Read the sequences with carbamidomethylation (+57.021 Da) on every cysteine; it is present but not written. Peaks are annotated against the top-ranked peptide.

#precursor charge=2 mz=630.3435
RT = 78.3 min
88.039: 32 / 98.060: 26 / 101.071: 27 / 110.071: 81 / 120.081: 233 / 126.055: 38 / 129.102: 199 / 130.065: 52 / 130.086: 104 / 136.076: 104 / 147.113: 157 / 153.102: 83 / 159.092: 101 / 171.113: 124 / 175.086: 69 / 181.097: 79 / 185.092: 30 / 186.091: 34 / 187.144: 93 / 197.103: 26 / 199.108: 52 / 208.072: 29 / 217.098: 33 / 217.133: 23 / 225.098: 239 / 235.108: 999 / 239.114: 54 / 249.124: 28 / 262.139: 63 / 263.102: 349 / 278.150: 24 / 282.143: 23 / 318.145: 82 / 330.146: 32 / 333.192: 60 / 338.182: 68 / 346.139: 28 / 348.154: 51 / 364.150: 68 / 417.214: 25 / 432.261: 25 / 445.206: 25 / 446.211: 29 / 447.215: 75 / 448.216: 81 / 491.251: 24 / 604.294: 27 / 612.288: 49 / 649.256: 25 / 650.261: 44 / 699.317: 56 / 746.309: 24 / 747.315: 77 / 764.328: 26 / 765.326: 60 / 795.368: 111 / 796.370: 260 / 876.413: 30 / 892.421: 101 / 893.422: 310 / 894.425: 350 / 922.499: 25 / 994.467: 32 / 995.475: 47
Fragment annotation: [(147.113, "y1 +K"), (333.192, "y2 +W"), (432.261, "y3 +V"), (922.499, "y7"), (225.098, "b2 +SH"), (338.182, "b3 +I"), (129.102, "y1-H2O"), (130.086, "y1-NH3"), (197.103, "a2"), (110.071, "imm H"), (120.081, "imm F"), (159.092, "imm W")]
Sequence: SHIFTEIVWK (prob. 0.99)
PTMs: none; Precursor error: +1.1 ppm; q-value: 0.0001; Precursor neutral mass: 1258.672 Da; Order not fixed by the main ion series: S1-H2, F4-I7

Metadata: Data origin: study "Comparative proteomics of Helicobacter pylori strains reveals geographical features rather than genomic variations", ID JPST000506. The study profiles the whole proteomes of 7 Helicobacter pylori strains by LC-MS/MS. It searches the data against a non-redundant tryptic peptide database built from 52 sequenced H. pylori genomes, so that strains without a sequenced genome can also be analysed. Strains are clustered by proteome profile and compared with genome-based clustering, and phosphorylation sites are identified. The sample: organism: Helicobacter pylori. Enzyme used for proteolysis: trypsin.